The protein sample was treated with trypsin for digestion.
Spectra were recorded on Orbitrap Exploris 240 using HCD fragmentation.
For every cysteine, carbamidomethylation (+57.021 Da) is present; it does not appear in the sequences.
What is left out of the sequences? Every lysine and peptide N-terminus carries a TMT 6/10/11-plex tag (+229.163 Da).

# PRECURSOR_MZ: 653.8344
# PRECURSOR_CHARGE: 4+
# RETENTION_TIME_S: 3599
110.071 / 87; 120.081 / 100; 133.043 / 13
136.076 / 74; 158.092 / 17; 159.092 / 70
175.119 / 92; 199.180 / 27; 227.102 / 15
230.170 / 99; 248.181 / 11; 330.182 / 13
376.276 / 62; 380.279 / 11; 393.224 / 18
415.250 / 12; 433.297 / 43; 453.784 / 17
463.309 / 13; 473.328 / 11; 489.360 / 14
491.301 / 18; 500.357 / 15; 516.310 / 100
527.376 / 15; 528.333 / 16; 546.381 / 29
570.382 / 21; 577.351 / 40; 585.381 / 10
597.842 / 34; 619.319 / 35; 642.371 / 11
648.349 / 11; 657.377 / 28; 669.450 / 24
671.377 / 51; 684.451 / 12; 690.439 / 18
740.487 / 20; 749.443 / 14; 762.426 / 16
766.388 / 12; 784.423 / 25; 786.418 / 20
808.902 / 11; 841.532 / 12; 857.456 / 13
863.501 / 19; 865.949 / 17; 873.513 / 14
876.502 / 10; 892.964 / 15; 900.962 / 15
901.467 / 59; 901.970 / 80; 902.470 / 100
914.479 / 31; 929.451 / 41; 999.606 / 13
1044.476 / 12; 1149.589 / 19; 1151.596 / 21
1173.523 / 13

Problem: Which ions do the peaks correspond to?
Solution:
  376.276 y1 +K
  463.309 y2 +S
  577.351 y4 +GG
  762.426 y6 +GQ
  415.250 b2 +GQ
  528.333 b3 +I
  657.377 b4 +E
  786.418 b5 +E
  857.456 b6 +A
  914.479 b7 +G
  136.076 Y immonium
  159.092 W immonium
  230.170 whole tag

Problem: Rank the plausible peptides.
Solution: GQIEEAGWSYVGGWTGQGGSK
Assignment confidence: 99%

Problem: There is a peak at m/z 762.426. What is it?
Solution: The identity of the m/z 762.426 peak is y6: the last 6 residues (GQGGSK), charge 1+.